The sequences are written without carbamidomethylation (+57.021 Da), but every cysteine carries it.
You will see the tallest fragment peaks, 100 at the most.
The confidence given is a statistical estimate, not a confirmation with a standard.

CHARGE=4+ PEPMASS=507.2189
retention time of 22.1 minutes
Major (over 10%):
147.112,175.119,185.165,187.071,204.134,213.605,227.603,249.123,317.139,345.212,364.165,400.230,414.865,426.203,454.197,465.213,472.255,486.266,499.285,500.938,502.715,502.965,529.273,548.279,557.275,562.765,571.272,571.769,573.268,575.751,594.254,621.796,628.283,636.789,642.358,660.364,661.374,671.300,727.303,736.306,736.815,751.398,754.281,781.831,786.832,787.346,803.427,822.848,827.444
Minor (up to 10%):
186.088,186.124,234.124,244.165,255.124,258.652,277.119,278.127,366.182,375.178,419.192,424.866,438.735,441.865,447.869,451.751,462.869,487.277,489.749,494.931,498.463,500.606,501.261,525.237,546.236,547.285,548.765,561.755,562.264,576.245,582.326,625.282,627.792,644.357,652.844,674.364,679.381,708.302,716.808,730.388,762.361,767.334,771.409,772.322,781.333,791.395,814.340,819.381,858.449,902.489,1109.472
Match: RCHTGERPFMCETCGK
Confidence in the match: 99%
Elemental formula: C80H128N28O26S4 | Theoretical neutral mass: 2024.8437 Da | Intensity explained: 47% | Bond coverage: 10 of 15 | Species: Homo sapiens
Peak labels: [(502.715, "prec-H2O++++"), (502.965, "prec-NH3++++"), (754.281, "y6"), (465.213, "y4"), (454.197, "b3"), (736.306, "y12++"), (636.789, "b10++"), (204.134, "y2"), (594.254, "y5"), (364.165, "y3"), (786.832, "y13++"), (147.112, "y1"), (227.603, "b3++"), (571.769, "b9++ 13C"), (571.272, "b9++"), (781.831, "b12++ 13C"), (628.283, "b10-NH3++"), (426.203, "a3"), (562.765, "b9-NH3++"), (187.071, "int GE"), (727.303, "y12-H2O++"), (317.139, "b2"), (822.848, "b13-H2O++"), (781.333, "b12++"), (627.792, "b10-H2O++"), (562.264, "b9-H2O++"), (708.302, "b11-NH3++"), (424.866, "b10+++"), (716.808, "b11++"), (576.245, "y5-H2O"), (772.322, "b12-H2O++"), (186.124, "y2-H2O"), (278.127, "b4++")]

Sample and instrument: The sample was taken from Homo sapiens. Digestion was done with trypsin. Peptide fragmentation: HCD.